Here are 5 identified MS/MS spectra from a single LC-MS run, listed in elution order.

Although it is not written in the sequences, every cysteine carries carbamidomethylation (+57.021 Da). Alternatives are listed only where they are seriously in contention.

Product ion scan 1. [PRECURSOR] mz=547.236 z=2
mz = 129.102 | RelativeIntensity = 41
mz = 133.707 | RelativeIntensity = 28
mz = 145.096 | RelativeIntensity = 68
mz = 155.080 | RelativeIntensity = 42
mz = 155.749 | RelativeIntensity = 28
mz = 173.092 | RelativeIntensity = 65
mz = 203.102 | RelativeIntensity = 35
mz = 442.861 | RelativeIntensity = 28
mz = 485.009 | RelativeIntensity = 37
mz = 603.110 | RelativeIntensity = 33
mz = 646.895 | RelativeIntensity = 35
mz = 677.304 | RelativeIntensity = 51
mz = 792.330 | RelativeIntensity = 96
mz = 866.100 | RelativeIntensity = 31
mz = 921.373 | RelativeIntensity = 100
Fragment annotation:
* 677.304 = y6
* 792.330 = y7 +D
* 921.373 = y8 +E
* 173.092 = b2 +AT
* 129.102 = y1-H2O
* 155.080 = b2-H2O
* 145.096 = a2
Suggested sequence: ATEDEGSEQK
Confidence: 90%
Source protein: Antithrombin-III (SERPINC1, P01008); Order not shown by the fragments: A1-T2, E5-K10

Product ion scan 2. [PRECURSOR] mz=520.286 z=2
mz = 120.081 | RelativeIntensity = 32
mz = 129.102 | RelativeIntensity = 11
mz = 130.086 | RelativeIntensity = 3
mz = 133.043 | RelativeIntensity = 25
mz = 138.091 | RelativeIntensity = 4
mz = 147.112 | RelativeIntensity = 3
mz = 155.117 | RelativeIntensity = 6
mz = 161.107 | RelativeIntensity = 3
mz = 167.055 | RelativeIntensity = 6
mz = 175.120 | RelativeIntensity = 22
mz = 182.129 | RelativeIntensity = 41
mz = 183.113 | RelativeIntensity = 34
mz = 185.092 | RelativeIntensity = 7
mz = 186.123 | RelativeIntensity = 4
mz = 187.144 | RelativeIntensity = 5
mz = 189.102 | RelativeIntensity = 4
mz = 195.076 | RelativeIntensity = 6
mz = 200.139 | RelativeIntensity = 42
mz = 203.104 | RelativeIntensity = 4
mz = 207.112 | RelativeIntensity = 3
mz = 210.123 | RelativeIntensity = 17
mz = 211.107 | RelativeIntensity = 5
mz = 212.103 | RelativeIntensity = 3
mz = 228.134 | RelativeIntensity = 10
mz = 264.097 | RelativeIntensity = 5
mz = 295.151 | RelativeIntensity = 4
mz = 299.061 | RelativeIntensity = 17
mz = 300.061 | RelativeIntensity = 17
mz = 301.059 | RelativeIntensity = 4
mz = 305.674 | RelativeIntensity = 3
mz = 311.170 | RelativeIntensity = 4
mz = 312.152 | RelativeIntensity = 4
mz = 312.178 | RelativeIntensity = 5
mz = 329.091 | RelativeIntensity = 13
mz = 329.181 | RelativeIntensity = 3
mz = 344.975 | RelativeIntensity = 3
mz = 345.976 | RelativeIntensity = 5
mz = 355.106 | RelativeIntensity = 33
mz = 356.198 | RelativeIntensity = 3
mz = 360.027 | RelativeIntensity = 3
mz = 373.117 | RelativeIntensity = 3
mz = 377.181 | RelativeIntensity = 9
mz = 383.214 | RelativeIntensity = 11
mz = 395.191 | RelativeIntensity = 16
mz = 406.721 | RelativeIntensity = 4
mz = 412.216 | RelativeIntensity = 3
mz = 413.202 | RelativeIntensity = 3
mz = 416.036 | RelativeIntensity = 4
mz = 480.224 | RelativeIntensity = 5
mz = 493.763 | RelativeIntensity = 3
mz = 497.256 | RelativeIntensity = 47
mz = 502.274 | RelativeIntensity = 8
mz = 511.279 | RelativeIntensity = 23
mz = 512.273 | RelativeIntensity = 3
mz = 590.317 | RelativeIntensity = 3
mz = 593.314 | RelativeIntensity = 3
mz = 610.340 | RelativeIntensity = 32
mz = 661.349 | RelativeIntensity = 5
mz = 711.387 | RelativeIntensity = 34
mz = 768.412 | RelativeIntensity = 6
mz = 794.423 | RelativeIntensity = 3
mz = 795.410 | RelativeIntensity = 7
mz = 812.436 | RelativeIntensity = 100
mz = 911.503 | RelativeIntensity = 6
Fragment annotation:
* 175.120 = y1 +R
* 312.178 = y2 +H
* 383.214 = y3 +A
* 497.256 = y4 +N
* 610.340 = y5 +I
* 305.674 = y5++
* 711.387 = y6 +T
* 356.198 = y6++
* 812.436 = y7 +T
* 406.721 = y7++
* 911.503 = y8 +V
* 228.134 = b2 +QV
* 329.181 = b3 +T
* 295.151 = y2-NH3
* 593.314 = y5-NH3
* 794.423 = y7-H2O
* 795.410 = y7-NH3
* 210.123 = b2-H2O
* 211.107 = b2-NH3
* 311.170 = b3-H2O
* 312.152 = b3-NH3
* 412.216 = b4-H2O
* 413.202 = b4-NH3
* 200.139 = a2
* 511.279 = p-H2O++
* 185.092 = int(TT-H2O)
* 203.104 = int(TT)
Suggested sequence: QVTTINAHR
Confidence: 99%
Source protein: Pappalysin-1 (PAPPA, Q13219); Order not shown by the fragments: none

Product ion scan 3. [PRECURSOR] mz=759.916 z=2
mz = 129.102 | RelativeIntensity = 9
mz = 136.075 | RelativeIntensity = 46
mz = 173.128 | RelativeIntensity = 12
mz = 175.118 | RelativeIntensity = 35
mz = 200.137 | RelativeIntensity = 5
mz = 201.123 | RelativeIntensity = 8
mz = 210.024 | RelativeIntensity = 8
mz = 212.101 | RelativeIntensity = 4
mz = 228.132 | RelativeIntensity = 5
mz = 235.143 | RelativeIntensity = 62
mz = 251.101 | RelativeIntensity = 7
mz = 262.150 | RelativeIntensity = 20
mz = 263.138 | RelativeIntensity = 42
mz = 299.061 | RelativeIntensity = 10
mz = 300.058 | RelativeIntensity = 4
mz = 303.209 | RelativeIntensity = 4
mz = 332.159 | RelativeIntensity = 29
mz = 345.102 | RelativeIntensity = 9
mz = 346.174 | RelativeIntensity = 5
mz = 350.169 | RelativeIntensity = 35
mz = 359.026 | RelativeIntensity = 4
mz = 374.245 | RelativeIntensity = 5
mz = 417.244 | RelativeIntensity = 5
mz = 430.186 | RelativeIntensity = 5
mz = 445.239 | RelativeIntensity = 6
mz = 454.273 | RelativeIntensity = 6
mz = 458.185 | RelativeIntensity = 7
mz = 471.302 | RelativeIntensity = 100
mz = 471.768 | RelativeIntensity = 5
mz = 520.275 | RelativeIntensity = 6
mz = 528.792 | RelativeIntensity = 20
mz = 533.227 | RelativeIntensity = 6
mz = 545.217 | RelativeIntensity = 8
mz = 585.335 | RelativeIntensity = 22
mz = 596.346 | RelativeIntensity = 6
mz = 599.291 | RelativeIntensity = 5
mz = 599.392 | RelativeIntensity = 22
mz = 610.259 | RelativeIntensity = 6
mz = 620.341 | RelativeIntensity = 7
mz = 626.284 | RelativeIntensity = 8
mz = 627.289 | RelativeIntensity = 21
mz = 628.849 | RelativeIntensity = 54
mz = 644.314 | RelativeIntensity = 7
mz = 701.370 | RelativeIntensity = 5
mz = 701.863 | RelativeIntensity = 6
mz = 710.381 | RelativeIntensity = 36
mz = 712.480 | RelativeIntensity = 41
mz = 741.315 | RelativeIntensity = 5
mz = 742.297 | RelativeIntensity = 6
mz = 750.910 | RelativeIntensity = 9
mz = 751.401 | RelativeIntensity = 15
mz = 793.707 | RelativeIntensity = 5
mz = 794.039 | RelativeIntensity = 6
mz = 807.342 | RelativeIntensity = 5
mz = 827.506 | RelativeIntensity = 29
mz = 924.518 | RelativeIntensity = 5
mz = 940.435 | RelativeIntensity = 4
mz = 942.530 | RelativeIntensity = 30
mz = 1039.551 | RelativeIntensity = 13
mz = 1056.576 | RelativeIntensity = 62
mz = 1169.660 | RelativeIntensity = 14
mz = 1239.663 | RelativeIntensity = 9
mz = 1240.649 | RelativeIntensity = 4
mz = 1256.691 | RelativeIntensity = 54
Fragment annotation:
* 175.118 = y1 +R
* 303.209 = y2 +K
* 374.245 = y3 +A
* 471.302 = y4 +P
* 599.392 = y5 +K
* 712.480 = y6 +L
* 827.506 = y7 +D
* 942.530 = y8 +D
* 471.768 = y8++
* 1056.576 = y9 +N
* 528.792 = y9++
* 1169.660 = y10 +L
* 585.335 = y10++
* 1256.691 = y11 +S
* 628.849 = y11++
* 710.381 = y12++ +Y
* 263.138 = b2 +VY
* 350.169 = b3 +S
* 807.342 = b7
* 454.273 = y4-NH3
* 924.518 = y8-H2O
* 1039.551 = y9-NH3
* 520.275 = y9-NH3++
* 1239.663 = y11-NH3
* 620.341 = y11-NH3++
* 701.370 = y12-H2O++
* 701.863 = y12-NH3++
* 332.159 = b3-H2O
* 445.239 = b4-H2O
* 235.143 = a2
* 750.910 = p-H2O++
* 751.401 = p-NH3++
* 173.128 = int(SL-CO)
* 200.137 = int(AK)
* 201.123 = int(SL)
* 228.132 = int(LN)
* 251.101 = int(YS)
* 345.102 = int(NDD)
* 458.185 = int(LNDD)
* 136.075 = imm Y
Suggested sequence: VYSLNDDLKPAKR
Confidence: 99%
Source protein: Complement C5 (C5, P01031); Order not shown by the fragments: none

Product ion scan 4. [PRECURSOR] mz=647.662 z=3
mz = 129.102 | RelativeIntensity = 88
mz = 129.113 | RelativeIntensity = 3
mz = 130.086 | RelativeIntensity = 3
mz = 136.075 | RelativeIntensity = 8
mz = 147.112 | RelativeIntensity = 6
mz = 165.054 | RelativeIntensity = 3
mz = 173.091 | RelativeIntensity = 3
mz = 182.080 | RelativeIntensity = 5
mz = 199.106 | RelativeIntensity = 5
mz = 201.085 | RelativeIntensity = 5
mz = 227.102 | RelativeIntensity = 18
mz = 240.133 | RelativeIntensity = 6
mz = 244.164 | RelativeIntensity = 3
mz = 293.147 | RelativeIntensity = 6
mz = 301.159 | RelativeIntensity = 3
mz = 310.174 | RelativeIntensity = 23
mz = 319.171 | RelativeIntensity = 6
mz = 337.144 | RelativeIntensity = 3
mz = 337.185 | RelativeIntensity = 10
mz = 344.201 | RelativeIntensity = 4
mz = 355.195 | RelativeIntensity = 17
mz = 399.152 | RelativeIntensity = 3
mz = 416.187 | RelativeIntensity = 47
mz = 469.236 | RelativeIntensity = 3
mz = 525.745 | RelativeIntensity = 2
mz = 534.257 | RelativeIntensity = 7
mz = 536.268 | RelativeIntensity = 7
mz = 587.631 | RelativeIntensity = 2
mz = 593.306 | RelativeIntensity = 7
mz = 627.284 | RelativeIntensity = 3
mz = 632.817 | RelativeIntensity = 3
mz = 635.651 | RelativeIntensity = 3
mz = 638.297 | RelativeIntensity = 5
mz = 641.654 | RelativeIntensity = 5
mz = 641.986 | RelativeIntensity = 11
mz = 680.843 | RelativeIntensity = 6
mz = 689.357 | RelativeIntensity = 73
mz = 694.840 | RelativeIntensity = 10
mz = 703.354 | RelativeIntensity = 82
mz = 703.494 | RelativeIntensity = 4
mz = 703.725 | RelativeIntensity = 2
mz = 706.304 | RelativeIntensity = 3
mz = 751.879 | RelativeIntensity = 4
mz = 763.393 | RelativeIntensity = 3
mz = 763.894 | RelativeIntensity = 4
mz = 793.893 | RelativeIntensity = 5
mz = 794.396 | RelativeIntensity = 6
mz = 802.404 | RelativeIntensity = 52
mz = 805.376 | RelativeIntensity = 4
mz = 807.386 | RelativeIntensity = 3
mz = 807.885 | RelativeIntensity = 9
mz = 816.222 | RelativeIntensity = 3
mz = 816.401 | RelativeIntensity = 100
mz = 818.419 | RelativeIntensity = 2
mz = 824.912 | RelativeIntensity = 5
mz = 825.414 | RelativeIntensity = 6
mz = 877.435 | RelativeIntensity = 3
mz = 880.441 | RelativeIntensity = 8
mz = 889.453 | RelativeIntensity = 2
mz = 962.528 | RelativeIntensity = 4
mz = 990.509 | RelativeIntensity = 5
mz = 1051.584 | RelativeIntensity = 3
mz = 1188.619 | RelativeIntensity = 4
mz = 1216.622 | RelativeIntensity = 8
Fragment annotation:
* 182.080 = y1 +Y
* 310.174 = y2 +K
* 536.268 = y4 +PE
* 763.393 = y13++
* 301.159 = b3 +SGR
* 416.187 = b4 +D
* 627.284 = b6 +PN
* 534.257 = b9++ +HFR
* 703.354 = b13++
* 751.879 = b14++ +P
* 816.401 = b15++ +E
* 880.441 = b16++ +K
* 293.147 = y2-NH3
* 525.745 = b9-NH3++
* 638.297 = b12-NH3++
* 694.840 = b13-NH3++
* 807.885 = b15-NH3++
* 641.654 = p-H2O+++
* 641.986 = p-NH3+++
* 199.106 = int(PE-CO)
* 227.102 = int(PE)
* 337.185 = int(PEK-H2O)
* 355.195 = int(PEK)
* 129.113 = imm R
* 136.075 = imm Y
* 763.894 = y13++ M+1
Suggested sequence: SGRDPNHFRPAGLPEKY
Confidence: 99%
Source protein: Serum amyloid A-2 protein (SAA2, P0DJI9); Order not shown by the fragments: S1-R3, P5-N6, H7-R9, P10-L13

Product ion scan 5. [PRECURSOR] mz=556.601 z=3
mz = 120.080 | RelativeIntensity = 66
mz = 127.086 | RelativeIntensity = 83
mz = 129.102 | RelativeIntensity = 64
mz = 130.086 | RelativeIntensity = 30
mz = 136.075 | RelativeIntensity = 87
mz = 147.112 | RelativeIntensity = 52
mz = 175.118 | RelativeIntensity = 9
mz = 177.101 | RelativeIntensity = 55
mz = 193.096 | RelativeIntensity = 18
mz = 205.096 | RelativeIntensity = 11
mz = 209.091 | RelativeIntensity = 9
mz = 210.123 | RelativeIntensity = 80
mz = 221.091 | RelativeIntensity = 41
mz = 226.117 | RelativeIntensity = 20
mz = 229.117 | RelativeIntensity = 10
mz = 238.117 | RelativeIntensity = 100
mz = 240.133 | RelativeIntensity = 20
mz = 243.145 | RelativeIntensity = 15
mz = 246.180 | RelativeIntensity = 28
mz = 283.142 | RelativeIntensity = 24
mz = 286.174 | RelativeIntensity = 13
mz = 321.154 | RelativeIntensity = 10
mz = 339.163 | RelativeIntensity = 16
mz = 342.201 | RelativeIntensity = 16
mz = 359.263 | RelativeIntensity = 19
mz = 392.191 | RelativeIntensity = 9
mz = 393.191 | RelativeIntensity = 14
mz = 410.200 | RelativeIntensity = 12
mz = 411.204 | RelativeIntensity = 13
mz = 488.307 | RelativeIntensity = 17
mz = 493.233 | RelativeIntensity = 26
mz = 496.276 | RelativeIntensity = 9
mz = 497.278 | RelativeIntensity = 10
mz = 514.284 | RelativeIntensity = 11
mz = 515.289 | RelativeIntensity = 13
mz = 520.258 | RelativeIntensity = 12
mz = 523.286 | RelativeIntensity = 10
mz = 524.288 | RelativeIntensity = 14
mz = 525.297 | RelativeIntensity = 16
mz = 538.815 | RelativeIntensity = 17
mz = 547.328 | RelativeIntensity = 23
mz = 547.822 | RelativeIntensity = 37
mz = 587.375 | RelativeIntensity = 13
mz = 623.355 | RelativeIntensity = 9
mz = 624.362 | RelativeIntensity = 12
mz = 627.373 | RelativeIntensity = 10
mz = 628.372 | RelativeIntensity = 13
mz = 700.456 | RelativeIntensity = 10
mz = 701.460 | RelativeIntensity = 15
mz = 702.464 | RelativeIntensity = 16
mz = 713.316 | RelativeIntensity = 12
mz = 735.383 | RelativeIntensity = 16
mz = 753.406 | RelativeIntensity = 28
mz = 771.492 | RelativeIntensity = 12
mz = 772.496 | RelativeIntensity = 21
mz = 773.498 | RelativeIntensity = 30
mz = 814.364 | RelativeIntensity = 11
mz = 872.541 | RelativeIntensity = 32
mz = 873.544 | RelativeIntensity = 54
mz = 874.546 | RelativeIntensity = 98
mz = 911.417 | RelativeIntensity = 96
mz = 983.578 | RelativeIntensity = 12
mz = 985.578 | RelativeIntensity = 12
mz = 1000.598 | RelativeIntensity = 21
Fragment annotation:
* 175.118 = y1 +R
* 493.233 = y5
* 713.316 = y7 +GY
* 814.364 = y8 +T
* 911.417 = y9 +P
* 520.258 = y10++ +K
* 205.096 = b2 +GF
* 238.117 = y5-H2O++
* 177.101 = a2
* 120.080 = imm F
* 136.075 = imm Y
Suggested sequence: GFYFNKPTGYGSSSR
Confidence: 99%
Source protein: Insulin-like growth factor 1 (IGF1, P05019); Order not shown by the fragments: G1-F2, Y3-N5, G9-Y10, G11-S14

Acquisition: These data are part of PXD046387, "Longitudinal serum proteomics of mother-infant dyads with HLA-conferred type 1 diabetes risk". Organism of origin: Homo sapiens. Serum proteomes were profiled longitudinally in mother-infant dyads with HLA-conferred type 1 diabetes susceptibility, where infants were weaned to extensively hydrolyzed or regular infant formula. Maternal samples were taken in pregnancy, at delivery and postpartum, and infant samples from cord blood onward, to study feeding effects, dyad correlations and perinatal and age-related changes. Conditions of this sample: material: serum; clinical group: HLA-conferred type 1 diabetes risk; time: time of delivery. Enzyme used for proteolysis: trypsin. Mass spectrometer Q Exactive HF, fragmentation HCD.